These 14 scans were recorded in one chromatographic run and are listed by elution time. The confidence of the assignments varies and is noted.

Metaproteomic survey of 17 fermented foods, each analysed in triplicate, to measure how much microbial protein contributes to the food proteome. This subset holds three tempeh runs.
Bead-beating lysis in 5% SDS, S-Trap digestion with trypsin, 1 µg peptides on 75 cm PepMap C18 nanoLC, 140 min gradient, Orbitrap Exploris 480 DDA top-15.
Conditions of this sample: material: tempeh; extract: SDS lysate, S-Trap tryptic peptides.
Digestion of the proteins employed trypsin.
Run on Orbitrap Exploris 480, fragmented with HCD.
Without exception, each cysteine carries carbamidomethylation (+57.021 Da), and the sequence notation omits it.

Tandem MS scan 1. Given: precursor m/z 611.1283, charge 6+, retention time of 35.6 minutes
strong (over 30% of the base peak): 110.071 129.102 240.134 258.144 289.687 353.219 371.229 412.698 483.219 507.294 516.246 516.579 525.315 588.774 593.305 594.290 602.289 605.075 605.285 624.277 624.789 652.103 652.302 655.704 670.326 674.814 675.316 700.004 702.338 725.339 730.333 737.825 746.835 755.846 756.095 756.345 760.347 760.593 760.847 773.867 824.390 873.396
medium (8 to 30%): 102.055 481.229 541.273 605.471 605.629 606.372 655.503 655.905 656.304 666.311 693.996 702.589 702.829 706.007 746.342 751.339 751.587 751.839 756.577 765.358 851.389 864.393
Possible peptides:
1. EKLPGVGGGNN[+0.9840]N[+0.9840]KEHAHTTTAPTTATNHPADQHEK | speculative, 20%
2. EKLPGVGGGN[+0.9840]N[+0.9840]NKEHAHTTTAPTTATNHPADQHEK | speculative, 15%
3. EKLPGVGGGNN[+0.9840]NKEHAHTTTAPTTATNHPADQHEK picked at isotope +1 | speculative, 15%
4. EKLPGVGGGN[+0.9840]NNKEHAHTTTAPTTATNHPADQHEK picked at isotope +1 | speculative, 15%
Ion assignments, taking the likeliest candidate:
102.055  a1
110.071  immonium H
129.102  y1-H2O
240.134  b2-H2O
258.144  b2
353.219  b3-H2O
371.229  b3
412.698  y7 2+
481.229  y8 2+
507.294  b5-H2O
516.246  y14 3+
516.579  y14 3+ M+1
541.273  y4
588.774  y10 2+
656.304  y5
674.814  y12 2+
675.316  y12 2+ M+1
706.007  b21 3+
725.339  y13 2+
765.358  y14-NH3 2+
773.867  y14 2+
824.390  y7
851.389  y16-NH3 2+

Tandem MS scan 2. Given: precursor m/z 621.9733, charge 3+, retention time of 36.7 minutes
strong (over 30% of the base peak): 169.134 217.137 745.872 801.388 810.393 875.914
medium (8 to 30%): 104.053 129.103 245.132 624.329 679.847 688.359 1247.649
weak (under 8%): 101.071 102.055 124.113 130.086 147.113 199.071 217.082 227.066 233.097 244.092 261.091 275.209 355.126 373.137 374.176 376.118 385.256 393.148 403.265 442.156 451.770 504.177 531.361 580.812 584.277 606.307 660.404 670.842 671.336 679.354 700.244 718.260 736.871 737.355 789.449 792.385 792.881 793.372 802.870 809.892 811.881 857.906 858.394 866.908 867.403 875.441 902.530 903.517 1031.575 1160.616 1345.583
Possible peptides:
1. IMEN[+0.9840]QSEELEEKQKK | firm, 98%
Ion assignments:
101.071  immonium Q
102.055  immonium E
104.053  immonium M
129.103  y1-H2O
130.086  y1-NH3
147.113  y1
199.071  int. SE-H2O
217.082  int. SE
217.137  a2
233.097  int. ME-CO
244.092  int. N[+0.9840]Q
245.132  b2
261.091  int. ME
275.209  y2
355.126  int. EN[+0.9840]Q-H2O
373.137  int. EN[+0.9840]Q
374.176  b3
376.118  int. MEN[+0.9840]
385.256  y3-H2O
403.265  y3
451.770  y7 2+
504.177  int. MEN[+0.9840]Q
531.361  y4
580.812  y9 2+
584.277  y14 3+
624.329  y10 2+
660.404  y5
679.354  y11-H2O 2+
679.847  y11-NH3 2+
688.359  y11 2+
736.871  y12-H2O 2+
737.355  y12-NH3 2+
745.872  y12 2+
789.449  y6
801.388  y13-H2O 2+
810.393  y13 2+
866.908  y14-H2O 2+
867.403  y14-NH3 2+
875.914  y14 2+
902.530  y7
1031.575  y8
1160.616  y9
1247.649  y10

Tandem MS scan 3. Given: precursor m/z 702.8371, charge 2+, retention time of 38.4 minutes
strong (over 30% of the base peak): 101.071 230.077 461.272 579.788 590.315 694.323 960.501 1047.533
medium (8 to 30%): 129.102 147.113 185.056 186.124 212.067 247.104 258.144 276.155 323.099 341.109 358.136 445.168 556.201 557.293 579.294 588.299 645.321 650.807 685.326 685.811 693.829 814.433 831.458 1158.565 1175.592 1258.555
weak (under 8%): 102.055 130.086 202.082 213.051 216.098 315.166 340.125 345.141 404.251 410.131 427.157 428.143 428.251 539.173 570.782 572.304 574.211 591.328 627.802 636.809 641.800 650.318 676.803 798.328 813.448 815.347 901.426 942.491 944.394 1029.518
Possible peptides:
1. DNQSEQLEGKEK | firm, 99%
Ion assignments:
101.071  immonium Q
102.055  immonium E
129.102  y1-H2O
130.086  y1-NH3
147.113  y1
186.124  int. GK
202.082  a2
212.067  b2-H2O
213.051  b2-NH3
216.098  int. QS
230.077  b2
258.144  y2-H2O
276.155  y2
315.166  int. EGK
340.125  b3-H2O
341.109  b3-NH3
345.141  int. QSE
358.136  b3
404.251  y3
427.157  b4-H2O
428.143  b4-NH3
428.251  int. LEGK
445.168  b4
461.272  y4
556.201  b5-H2O
572.304  y5-H2O
574.211  b5
579.294  y10-H2O 2+
579.788  y10-NH3 2+
588.299  y10 2+
590.315  y5
636.809  y11-NH3 2+
645.321  y11 2+
693.829  precursor-H2O 2+
694.323  precursor-NH3 2+
798.328  b7-NH3
813.448  y7-H2O
814.433  y7-NH3
815.347  b7
831.458  y7
942.491  y8-H2O
944.394  b8
960.501  y8
1029.518  y9-H2O
1047.533  y9
1158.565  y10-NH3
1175.592  y10
1258.555  b11

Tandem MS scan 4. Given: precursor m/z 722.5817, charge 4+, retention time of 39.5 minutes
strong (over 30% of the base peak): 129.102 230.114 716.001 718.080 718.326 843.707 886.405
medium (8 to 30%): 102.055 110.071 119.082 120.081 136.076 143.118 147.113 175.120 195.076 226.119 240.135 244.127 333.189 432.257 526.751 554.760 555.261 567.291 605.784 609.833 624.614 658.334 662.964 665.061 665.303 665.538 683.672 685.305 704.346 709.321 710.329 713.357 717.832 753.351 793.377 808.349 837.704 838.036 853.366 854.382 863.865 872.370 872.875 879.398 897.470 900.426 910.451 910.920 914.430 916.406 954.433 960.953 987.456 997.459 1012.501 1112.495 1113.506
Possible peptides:
1. TQKPSTEENKQGDTMSHSFGEGYATR picked at isotope +1 | good, 85%
Ion assignments:
102.055  immonium E
110.071  immonium H
120.081  immonium F
136.076  immonium Y
175.120  y1
230.114  b2
567.291  y5
624.614  y17 3+
662.964  b18 3+
717.832  precursor-H2O 4+
718.080  precursor-NH3 4+
718.326  precursor-NH3 4+ M+1
753.351  y7
808.349  y15 2+
843.707  y23 3+
863.865  y16-NH3 2+
872.370  y16 2+
872.875  y16 2+ M+1
886.405  y24 3+
900.426  y8
987.456  y9
997.459  b9-H2O

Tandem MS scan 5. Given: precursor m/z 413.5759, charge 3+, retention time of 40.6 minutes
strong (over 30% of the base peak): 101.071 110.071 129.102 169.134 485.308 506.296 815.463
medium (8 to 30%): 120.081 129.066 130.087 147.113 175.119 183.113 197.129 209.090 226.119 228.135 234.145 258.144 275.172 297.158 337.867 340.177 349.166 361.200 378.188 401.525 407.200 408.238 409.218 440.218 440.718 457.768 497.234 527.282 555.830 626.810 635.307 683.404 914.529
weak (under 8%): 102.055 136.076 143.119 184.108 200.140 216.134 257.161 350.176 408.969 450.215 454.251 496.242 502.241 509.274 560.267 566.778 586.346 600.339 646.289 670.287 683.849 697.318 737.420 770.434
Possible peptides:
1. GAVPVSKDPIQK | firm, 99%
Ion assignments:
101.071  a2
129.066  b2
129.102  y1-H2O
130.087  y1-NH3
147.113  y1
200.140  a3
228.135  b3
257.161  y2-H2O
258.144  y2-NH3
275.172  y2
337.867  y9 3+
408.238  y7 2+
457.768  y8 2+
485.308  y4
506.296  y9 2+
527.282  int. PVSKD
555.830  y10 2+
600.339  y5
815.463  y7
914.529  y8

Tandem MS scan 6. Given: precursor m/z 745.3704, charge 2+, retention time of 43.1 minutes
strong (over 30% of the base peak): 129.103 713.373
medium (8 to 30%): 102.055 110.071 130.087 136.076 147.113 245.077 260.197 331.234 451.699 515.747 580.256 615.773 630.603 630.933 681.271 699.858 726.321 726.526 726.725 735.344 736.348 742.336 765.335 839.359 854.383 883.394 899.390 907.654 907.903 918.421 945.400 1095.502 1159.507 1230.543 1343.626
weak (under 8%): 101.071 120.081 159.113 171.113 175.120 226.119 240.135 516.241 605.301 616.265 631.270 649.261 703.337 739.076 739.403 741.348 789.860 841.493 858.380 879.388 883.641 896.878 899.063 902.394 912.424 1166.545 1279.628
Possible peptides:
1. M[+15.9949]EESRPGAVADALK | fair, 75%
Ion assignments:
102.055  immonium E
129.103  y1-H2O
130.087  y1-NH3
147.113  y1
260.197  y2
331.234  y3
580.256  b11 2+
615.773  b12 2+
649.261  b5
713.373  precursor-CH4SO 2+
1095.502  b11-CH4SO
1159.507  b11
1166.545  b12-CH4SO
1230.543  b12
1279.628  b13-CH4SO
1343.626  b13

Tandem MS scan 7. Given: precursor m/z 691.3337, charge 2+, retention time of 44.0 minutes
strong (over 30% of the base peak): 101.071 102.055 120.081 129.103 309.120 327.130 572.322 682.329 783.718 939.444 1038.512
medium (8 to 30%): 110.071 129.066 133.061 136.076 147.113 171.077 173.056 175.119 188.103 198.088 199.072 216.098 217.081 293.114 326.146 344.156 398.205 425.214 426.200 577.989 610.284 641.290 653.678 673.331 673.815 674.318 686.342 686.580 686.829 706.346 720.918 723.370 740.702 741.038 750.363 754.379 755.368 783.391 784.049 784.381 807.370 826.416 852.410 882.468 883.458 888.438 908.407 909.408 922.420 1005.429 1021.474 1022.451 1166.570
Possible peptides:
1. QSQVSELKYEGN | firm, 99%
Ion assignments:
101.071  a1
102.055  immonium E
133.061  y1
136.076  immonium Y
173.056  y2-NH3
188.103  a2
198.088  b2-H2O
199.072  b2-NH3
216.098  b2
217.081  int. SE
293.114  int. YE
326.146  b3-H2O
327.130  b3-NH3
344.156  b3
425.214  b4-H2O
426.200  b4-NH3
610.284  y5
641.290  b6-H2O
682.329  precursor-H2O 2+
706.346  y6-NH3
723.370  y6
754.379  b7-H2O
852.410  y7
882.468  b8-H2O
883.458  b8-NH3
922.420  y8-NH3
939.444  y8
1038.512  y9
1166.570  y10

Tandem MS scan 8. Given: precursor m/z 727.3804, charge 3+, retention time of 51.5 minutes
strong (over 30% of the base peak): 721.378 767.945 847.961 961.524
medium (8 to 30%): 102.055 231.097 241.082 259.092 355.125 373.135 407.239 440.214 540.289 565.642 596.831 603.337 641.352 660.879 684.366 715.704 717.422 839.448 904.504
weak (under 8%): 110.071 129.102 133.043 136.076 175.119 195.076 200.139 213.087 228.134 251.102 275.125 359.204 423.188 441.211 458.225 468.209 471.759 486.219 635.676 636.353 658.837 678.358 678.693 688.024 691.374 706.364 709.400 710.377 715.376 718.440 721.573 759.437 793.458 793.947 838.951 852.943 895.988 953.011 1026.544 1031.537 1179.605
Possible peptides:
1. EENICTLKLHENIARPSR | firm, 99%
Ion assignments:
102.055  a1
110.071  immonium H
133.043  immonium C(cam)
175.119  y1
200.139  int. NI-CO
228.134  int. NI
231.097  a2
241.082  b2-H2O
259.092  b2
355.125  b3-H2O
359.204  y3
373.135  b3
407.239  y7 2+
458.225  a4
468.209  b4-H2O
471.759  y8 2+
486.219  b4
540.289  y9 2+
596.831  y10 2+
603.337  y15 3+
641.352  y16 3+
660.879  y11 2+
684.366  y17 3+
717.422  y12 2+
721.378  precursor-H2O 3+
759.437  y13-NH3 2+
767.945  y13 2+
838.951  y14-H2O 2+
839.448  y14-NH3 2+
847.961  y14 2+
895.988  y15-NH3 2+
904.504  y15 2+
953.011  y16-NH3 2+
961.524  y16 2+

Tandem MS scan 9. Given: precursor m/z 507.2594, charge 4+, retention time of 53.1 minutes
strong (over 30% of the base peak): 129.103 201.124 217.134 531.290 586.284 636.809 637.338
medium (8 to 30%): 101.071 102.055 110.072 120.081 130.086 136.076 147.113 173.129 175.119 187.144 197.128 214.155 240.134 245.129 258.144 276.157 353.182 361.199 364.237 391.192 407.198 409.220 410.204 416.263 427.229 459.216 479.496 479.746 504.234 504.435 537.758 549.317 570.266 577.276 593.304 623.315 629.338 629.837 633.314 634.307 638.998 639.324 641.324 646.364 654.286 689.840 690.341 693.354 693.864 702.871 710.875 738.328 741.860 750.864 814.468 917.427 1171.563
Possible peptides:
1. QLQGVN[+0.9840]LTPCEKHIMEK | firm, 99%
Ion assignments:
101.071  a1
102.055  immonium E
110.072  immonium H
129.103  y1-H2O
130.086  y1-NH3
147.113  y1
214.155  a2
258.144  y2-H2O
276.157  y2
353.182  b3-NH3
391.192  y9 3+
407.198  y3
409.220  b4-H2O
410.204  b4-NH3
427.229  b4
537.758  y8 2+
577.276  y9-H2O 2+
586.284  y9 2+
623.315  b6-H2O
636.809  y10 2+
639.324  y5-H2O
641.324  b6
693.354  y11 2+
741.860  y12-H2O 2+
750.864  y12 2+
1171.563  y9

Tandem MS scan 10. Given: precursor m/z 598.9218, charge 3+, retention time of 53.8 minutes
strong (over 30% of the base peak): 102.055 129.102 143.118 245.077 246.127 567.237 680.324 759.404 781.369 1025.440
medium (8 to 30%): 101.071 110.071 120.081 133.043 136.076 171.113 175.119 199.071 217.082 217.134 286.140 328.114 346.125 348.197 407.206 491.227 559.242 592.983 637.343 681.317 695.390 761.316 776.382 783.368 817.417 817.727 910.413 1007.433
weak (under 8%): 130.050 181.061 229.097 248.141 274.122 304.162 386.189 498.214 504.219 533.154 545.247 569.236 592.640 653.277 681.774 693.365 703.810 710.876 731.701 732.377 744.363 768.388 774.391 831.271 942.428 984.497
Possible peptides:
1. CLDTTDFCYKPCKS | fair, 80%
Ion assignments:
120.081  immonium F
133.043  a1
136.076  immonium Y
246.127  a2
274.122  b2
491.227  y4
545.247  y8 2+
653.277  y10 2+
703.810  y11 2+
761.316  y12 2+
942.428  y7

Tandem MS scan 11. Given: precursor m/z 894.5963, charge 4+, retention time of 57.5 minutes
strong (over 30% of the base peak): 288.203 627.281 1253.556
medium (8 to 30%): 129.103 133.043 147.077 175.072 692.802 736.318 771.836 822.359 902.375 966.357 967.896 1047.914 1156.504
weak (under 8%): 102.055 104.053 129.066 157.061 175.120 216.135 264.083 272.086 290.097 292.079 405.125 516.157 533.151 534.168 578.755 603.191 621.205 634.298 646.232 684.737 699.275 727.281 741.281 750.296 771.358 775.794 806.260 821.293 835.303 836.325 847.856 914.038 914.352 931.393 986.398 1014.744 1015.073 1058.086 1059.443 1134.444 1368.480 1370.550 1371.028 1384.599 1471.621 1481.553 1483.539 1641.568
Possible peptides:
1. SSDDESSKPCCDLCMCTASMPPQCHCADIR | firm, 99%
Ion assignments:
102.055  immonium E
104.053  immonium M
133.043  immonium C(cam)
147.077  a2
157.061  b2-H2O
175.072  b2
175.120  y1
216.135  int. SK
264.083  int. CM-CO
272.086  b3-H2O
288.203  y2
290.097  b3
292.079  int. CM
405.125  b4
516.157  b5-H2O
533.151  int. PCCD
534.168  b5
578.755  y9 2+
603.191  b6-H2O
621.205  b6
627.281  y10 2+
634.298  y5
646.232  int. PCCDL
684.737  b12 2+
692.802  y11 2+
736.318  y12 2+
741.281  b13 2+
771.358  y6
771.836  y13 2+
806.260  int. PCCDLC
821.293  b14 2+
822.359  y14 2+
836.325  b8
902.375  y15 2+
914.352  y7-NH3
931.393  y7
967.896  y16 2+
1014.744  y25 3+
1015.073  y25 3+ M+1
1047.914  y17 2+
1059.443  y8
1134.444  y28 3+
1156.504  y9
1253.556  y10
1368.480  b12
1384.599  y11
1471.621  y12
1481.553  b13
1641.568  b14

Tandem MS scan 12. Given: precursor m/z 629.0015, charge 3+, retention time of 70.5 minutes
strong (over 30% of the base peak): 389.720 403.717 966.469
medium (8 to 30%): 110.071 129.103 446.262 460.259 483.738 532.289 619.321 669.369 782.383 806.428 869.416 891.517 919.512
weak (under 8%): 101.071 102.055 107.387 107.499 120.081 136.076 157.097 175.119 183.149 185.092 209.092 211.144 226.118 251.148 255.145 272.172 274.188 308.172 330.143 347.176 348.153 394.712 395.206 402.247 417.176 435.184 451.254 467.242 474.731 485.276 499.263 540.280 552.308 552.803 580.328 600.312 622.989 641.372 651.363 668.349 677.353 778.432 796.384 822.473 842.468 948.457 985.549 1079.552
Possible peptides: none found

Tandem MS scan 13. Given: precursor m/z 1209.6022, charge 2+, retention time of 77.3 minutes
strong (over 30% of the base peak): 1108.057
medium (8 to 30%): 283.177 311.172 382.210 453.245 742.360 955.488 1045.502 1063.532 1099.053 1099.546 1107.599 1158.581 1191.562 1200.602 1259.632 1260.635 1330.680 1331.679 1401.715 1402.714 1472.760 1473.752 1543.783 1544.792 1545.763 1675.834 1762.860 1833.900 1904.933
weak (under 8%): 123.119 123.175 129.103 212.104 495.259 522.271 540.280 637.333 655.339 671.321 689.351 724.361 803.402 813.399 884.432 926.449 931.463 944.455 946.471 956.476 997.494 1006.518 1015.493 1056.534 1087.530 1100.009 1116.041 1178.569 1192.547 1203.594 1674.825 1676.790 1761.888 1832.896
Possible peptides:
1. TTPGGVAASMAAAATLNQNRQVTDA picked at isotope +2 | firm, 99%
Ion assignments:
212.104  int. PGG
311.172  int. PGGV
382.210  int. PGGVA
453.245  int. PGGVAA
495.259  b6-H2O
637.333  b8-H2O
655.339  b8
689.351  y6
724.361  b9-H2O
742.360  b9
803.402  y7
926.449  b11-H2O
931.463  y8
944.455  b11
997.494  b12-H2O
1006.518  b21 2+
1015.493  b12
1045.502  y9
1099.053  y23-NH3 2+
1099.546  y23-NH3 2+ M+1
1158.581  y10
1259.632  y11
1260.635  y11 M+1
1330.680  y12
1331.679  y12 M+1
1401.715  y13
1402.714  y13 M+1
1472.760  y14
1473.752  y14 M+1
1543.783  y15
1544.792  y15 M+1
1674.825  y16
1675.834  y16 M+1
1761.888  y17
1832.896  y18
1833.900  y18 M+1

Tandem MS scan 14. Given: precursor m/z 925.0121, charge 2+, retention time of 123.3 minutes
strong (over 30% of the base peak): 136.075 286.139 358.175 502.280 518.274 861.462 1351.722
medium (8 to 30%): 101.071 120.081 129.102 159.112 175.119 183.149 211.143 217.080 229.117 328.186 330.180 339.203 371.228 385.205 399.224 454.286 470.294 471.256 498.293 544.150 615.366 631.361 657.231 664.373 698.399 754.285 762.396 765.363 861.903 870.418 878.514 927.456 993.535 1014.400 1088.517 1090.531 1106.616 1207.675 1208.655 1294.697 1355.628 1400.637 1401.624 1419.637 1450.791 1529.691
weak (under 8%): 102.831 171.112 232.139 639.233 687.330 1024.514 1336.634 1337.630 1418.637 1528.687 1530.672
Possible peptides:
1. GLDLVGSTLDTLTAFLGR | firm, 99%
Ion assignments:
120.081  immonium F
171.112  b2
175.119  y1
232.139  y2
286.139  b3
328.186  int. DLV
371.228  a4
385.205  int. DLVG
399.224  b4
470.294  a5
498.293  b5
664.373  y6
878.514  y8
993.535  y9
1106.616  y10
1207.675  y11
1294.697  y12
1351.722  y13
1450.791  y14